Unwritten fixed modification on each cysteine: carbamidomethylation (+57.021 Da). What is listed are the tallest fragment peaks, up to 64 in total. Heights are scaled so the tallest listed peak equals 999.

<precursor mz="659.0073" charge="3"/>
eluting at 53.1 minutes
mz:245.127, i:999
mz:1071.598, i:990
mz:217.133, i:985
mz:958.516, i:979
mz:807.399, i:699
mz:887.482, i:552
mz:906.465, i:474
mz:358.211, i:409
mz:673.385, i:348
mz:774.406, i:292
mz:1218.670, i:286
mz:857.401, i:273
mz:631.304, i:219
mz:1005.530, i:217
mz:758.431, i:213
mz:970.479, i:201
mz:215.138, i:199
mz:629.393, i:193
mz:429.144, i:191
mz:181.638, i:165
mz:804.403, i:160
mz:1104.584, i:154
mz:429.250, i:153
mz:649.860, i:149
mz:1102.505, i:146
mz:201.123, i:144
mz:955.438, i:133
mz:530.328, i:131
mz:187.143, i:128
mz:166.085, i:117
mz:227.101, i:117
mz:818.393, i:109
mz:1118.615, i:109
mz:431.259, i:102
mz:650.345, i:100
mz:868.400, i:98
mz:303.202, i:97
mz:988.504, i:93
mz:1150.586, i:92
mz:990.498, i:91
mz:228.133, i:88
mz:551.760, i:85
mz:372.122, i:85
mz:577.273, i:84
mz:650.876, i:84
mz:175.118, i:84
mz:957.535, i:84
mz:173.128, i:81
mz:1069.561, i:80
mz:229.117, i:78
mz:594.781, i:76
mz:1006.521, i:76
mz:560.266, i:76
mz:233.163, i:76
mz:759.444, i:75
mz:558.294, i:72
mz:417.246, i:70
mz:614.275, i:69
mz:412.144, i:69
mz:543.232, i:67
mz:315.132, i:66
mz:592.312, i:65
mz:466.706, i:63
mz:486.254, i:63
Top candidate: QSSSGLAPEIVVFNDGNIK, 0.90
Mods: none
Monoisotopic mass: 1974.0058 Da
Precursor mass error: -2.9 ppm
Share of listed intensity explained: 20%
Protein: Endoplasmic reticulum mannosyl-oligosaccharide 1,2-alpha-mannosidase (MNS1, P32906)
Residues: 391-409
Observed mass: 1974.000 Da
Stretches of unproven order: Q1-L6, P8-E9, F13-D15, G16-K19
Interpreted peaks: 807.399 (y7), 906.465 (y8), 857.401 (b9), 631.304 (b7), 1005.530 (y9), 970.479 (b10), 1118.615 (y10), 431.259 (y4), 988.504 (y9-NH3), 1069.561 (b11), 560.266 (b6), 614.275 (b7-NH3), 543.232 (b6-NH3)

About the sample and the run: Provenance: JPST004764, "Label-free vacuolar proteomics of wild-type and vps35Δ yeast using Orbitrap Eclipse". The material is from Saccharomyces cerevisiae. Sample conditions: strain: BY4741; material: isolated vacuoles; genotype: vps35 deletion; time: stationary phase. The peptides come from proteins digested with trypsin. MS instrument: Orbitrap Eclipse | fragmentation: HCD.